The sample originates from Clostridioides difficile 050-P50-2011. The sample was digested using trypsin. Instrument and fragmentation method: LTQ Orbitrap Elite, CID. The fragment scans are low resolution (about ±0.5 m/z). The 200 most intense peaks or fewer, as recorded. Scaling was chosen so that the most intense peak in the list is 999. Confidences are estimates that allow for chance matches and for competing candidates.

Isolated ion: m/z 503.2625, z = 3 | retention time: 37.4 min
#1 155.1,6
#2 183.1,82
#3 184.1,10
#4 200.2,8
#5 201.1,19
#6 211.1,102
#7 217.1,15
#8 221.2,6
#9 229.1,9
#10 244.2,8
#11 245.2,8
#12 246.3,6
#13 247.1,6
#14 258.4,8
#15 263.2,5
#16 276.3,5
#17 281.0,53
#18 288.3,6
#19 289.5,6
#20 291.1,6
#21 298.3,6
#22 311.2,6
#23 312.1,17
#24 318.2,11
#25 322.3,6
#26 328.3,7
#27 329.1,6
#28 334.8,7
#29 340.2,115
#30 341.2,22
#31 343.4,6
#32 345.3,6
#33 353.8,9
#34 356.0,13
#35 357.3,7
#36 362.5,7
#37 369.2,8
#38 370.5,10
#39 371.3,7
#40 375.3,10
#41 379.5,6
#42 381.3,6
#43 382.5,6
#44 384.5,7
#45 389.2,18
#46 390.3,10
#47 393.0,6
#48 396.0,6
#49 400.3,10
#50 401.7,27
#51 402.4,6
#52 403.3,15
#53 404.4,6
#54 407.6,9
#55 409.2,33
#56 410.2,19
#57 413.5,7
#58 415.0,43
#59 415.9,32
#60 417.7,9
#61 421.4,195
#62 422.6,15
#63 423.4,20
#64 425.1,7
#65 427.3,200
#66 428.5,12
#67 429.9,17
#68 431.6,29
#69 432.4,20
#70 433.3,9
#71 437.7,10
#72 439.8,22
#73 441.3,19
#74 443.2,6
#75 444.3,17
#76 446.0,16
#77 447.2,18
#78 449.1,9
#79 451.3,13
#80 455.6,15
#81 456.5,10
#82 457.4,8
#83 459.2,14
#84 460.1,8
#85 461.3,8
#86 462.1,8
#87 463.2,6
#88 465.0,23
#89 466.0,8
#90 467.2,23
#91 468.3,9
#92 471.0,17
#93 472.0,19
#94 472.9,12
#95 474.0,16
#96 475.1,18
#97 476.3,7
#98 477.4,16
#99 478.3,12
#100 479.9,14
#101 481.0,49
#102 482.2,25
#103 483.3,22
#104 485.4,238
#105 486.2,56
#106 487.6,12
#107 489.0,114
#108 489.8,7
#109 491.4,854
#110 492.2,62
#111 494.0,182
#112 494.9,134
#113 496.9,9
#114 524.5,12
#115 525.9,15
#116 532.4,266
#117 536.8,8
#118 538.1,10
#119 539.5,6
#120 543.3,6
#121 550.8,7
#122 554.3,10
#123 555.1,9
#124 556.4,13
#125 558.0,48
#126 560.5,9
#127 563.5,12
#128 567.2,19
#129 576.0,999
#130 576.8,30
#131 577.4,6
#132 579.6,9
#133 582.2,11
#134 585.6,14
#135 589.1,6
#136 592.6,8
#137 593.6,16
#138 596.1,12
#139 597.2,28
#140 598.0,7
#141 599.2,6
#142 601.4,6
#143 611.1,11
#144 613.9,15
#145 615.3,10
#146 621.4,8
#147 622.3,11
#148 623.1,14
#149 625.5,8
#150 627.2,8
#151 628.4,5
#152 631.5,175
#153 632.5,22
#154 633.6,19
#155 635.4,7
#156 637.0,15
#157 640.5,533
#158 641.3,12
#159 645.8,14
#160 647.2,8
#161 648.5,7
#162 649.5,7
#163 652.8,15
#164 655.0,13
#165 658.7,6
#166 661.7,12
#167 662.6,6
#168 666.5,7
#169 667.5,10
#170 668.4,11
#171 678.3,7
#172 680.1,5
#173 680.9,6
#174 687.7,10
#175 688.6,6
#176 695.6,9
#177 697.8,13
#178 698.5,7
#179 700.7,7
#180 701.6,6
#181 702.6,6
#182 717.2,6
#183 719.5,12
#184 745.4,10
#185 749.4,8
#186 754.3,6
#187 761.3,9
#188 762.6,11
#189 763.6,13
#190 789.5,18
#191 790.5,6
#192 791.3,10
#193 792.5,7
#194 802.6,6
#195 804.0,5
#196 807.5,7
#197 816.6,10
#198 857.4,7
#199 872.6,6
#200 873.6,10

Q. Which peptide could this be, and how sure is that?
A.
#1 EVESSNLNFVNKK, almost certain

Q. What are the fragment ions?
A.
211.1	b2-H2O
340.2	b3-H2O
421.4	y11-H2O 3+
427.3	b4-H2O or y11 3+
489.0	y8 2+
532.4	y9 2+
576.0	y10 2+
631.5	y11-H2O 2+
640.5	y11 2+

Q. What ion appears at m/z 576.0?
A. m/z 576.0 is assigned as y10 2+, that is, the last 10 residues (SSNLNFVNKK), charge 2+.

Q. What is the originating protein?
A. K/Mg/Cd/Cu/Zn/Na/Ca/Na/H-transporting P-type ATPase (cadA, A0AB74R2C8), residues 118 to 130 (shared; other genes: 1).

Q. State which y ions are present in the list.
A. y8, y9, y10 and y11.